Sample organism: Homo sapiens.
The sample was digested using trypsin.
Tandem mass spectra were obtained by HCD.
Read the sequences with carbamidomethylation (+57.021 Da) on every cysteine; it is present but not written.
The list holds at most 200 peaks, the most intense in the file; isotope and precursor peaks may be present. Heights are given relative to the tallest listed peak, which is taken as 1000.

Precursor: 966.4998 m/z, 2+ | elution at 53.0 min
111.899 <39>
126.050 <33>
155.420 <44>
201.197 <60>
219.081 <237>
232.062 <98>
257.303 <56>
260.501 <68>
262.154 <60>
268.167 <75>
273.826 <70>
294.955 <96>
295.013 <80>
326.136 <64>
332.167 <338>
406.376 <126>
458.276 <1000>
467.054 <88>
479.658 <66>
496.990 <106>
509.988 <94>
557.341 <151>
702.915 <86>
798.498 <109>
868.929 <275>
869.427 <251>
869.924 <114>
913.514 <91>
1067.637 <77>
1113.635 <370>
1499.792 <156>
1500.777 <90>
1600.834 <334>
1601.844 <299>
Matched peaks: 219.081 = b2 | 262.154 = y2 | 268.167 = b3-CH4SO | 332.167 = b3 | 458.276 = y4 | 557.341 = y5 | 798.498 = y7 | 913.514 = y8 | 1113.635 = y10 | 1499.792 = y14 | 1600.834 = y15 | 1601.844 = y15 isotope
Sequence: M(ox)AITGDDVSLDQIVPVSR
Confidence: near certain
PTMs: oxidation on M1 | Formula: C81H138N22O30S | Intensity explained: 61% | Bonds covered: 9 of 17